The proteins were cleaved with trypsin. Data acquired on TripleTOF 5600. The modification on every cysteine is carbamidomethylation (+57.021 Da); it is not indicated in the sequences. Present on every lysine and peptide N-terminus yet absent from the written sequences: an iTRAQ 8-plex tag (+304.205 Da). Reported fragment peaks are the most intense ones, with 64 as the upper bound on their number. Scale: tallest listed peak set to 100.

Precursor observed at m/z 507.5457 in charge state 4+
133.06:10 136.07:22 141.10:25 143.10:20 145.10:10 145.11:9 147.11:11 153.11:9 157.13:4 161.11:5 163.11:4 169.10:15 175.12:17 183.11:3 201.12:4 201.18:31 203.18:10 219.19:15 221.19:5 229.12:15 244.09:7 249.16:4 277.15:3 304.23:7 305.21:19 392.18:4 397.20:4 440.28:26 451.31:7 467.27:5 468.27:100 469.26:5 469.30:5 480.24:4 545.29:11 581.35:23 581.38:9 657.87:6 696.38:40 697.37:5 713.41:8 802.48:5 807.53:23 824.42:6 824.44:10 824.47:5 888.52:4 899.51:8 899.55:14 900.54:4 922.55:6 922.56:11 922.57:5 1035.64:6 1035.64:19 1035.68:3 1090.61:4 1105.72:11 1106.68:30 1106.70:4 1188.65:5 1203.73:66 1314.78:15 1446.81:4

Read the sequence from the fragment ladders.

The precursor m/z of 507.5457 at charge 4+ translates to a neutral mass of 2026.154 Da.

Starting from water plus a proton (19.018), the y series reads from the C-terminus:
y1 175.12: +156.10 = R
y ion 807.53: +632.41 = an unread stretch
y ion 922.56: +115.03 = D
y ion 1035.64: +113.08 = L/I
y ion 1106.68: +71.04 = A
y ion 1203.73: +97.05 = P
y ion 1446.81: +243.08 = possibly D + Q, or E + N
From the final y ion to the full peptide (MH+): 580.35 = possibly L/I + Y, after taking off the terminal +304.21

b ions in order from the N-terminus, measured from a proton (1.007):
b1 468.27: +467.26 = Y with the terminal +304.21
b2 581.35: +113.08 = L/I
b3 696.38: +115.03 = D
b4 824.44: +128.06 = Q

The steps fix YLDQPALD<632.41>R, where a mass stands for residues that they leave open. Read L as L or I.

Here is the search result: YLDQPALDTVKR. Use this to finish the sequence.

632.41 Da is TVK(+304.21), whose residues add up to 632.416.
Its calculated mass is 2026.167 Da, and the precursor gives 2026.154.

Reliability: 99%
Annotated peaks: 175.12 is y1 +R, 807.53 is y4 +TVK, 922.56 is y5 +D, 1035.64 is y6 +L, 1106.68 is y7 +A, 1203.73 is y8 +P, 1446.81 is y10 +DQ, 468.27 is b1 +Y, 581.35 is b2 +L, 696.38 is b3 +D, 824.44 is b4 +Q, 440.28 is a1, 169.10 is int. PA, 183.11 is int. TV-18, 201.12 is int. TV, 229.12 is int. LD, 244.09 is int. DQ, 136.07 is immonium Y, 305.21 is tag ion